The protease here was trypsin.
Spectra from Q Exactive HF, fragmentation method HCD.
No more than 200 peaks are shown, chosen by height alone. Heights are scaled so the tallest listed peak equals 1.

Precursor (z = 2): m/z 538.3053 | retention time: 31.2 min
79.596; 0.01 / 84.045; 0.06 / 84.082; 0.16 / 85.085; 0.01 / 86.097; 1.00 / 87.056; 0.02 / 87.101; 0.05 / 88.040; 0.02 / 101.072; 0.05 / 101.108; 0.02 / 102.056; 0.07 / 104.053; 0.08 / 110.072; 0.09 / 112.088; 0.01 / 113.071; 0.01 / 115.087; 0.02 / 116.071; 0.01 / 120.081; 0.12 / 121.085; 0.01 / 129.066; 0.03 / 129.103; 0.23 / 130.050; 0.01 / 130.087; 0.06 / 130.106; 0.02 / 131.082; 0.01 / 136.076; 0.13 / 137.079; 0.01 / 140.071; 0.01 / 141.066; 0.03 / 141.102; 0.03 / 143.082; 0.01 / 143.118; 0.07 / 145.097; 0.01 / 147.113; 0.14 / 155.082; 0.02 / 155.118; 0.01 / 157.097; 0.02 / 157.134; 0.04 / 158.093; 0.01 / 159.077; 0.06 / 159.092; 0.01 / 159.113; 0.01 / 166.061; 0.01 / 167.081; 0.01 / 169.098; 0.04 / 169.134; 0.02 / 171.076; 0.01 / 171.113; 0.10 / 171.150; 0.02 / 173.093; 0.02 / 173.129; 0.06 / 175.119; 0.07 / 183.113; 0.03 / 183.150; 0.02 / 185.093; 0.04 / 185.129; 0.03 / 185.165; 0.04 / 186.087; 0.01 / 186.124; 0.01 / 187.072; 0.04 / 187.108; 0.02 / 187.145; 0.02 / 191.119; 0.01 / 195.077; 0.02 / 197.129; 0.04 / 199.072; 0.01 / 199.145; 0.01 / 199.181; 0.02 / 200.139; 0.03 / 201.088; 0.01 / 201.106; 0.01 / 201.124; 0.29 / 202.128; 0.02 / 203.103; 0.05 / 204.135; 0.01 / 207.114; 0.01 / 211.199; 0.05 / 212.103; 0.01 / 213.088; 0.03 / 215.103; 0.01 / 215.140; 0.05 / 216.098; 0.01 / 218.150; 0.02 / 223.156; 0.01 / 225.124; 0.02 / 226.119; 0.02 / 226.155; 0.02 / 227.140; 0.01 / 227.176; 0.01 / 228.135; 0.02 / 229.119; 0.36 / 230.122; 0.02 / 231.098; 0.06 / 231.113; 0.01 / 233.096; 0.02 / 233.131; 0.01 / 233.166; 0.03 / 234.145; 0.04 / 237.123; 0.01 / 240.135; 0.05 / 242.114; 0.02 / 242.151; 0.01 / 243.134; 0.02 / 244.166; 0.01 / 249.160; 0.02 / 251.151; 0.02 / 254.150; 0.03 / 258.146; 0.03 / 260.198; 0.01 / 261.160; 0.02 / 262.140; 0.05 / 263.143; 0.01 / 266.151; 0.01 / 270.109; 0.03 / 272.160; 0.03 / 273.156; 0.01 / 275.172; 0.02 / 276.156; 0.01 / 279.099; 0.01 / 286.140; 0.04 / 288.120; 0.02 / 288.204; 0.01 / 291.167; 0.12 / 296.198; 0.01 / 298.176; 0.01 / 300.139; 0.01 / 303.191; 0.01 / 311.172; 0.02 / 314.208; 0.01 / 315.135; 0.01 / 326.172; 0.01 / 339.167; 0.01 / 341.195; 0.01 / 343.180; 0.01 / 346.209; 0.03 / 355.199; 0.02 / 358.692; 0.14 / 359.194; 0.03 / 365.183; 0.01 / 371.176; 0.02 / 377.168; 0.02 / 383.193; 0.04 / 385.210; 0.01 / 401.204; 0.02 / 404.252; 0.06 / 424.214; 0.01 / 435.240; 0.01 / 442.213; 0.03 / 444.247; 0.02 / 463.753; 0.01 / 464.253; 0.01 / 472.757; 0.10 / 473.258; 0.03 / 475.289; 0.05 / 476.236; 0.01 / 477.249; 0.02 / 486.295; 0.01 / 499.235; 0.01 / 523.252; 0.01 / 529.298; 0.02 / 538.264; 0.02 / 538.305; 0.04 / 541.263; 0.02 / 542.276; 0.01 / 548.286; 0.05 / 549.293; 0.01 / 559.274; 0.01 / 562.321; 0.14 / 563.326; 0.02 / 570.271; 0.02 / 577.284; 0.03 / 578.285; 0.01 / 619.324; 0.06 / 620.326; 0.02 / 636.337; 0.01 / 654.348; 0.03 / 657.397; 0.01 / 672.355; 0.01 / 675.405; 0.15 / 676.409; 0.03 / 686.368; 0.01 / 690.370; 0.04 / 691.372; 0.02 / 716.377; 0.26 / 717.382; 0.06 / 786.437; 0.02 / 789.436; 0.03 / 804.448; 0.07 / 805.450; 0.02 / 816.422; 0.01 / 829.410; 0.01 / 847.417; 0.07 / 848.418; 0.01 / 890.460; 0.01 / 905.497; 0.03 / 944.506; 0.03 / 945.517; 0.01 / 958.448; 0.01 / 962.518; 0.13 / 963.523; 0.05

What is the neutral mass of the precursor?
The m/z less the proton mass (1.00728), all multiplied by 2, is 1074.596 Da.

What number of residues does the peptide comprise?
Its length is 11 residues.

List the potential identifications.
  IGTELSAIGSK, probability 0.99

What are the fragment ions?
84.045: imm(E-H2O), 84.082: imm(K-NH3), 85.085: imm(K-NH3) iso1, 86.097: imm(L/I), 87.101: imm(L/I) iso1, 101.108: imm(K), 102.056: imm(E), 129.103: y1-H2O, 130.087: y1-NH3, 130.106: y1-H2O iso1, 143.118: a2, 147.113: y1, 171.113: b2, 234.145: y2, 240.135: internal IGS-H2O, 242.151: internal AIG, 244.166: a3, 254.150: b3-H2O, 258.146: internal IGS, 270.109: internal GTE-H2O, 272.160: b3, 273.156: y3-H2O, 288.120: internal GTE, 291.167: y3, 383.193: b4-H2O, 401.204: b4, 404.252: y4, 444.247: y9-H2O^2, 472.757: y10-H2O^2, 473.258: y10-H2O^2 iso1, 475.289: y5, 529.298: precursor-H2O^2, 538.305: precursor^2, 562.321: y6, 563.326: y6 iso1, 654.348: b7-H2O, 657.397: y7-H2O, 672.355: b7, 675.405: y7, 676.409: y7 iso1, 786.437: y8-H2O, 804.448: y8, 805.450: y8 iso1, 905.497: y9, 944.506: y10-H2O, 945.517: y10-H2O iso1, 962.518: y10, 963.523: y10 iso1

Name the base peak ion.
Identity of m/z 86.097: imm(L/I) - the immonium ion of leucine or isoleucine.

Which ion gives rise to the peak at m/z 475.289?
m/z 475.289 represents y5, namely the last 5 residues (AIGSK), charge 1+.

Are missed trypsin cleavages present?
No, none.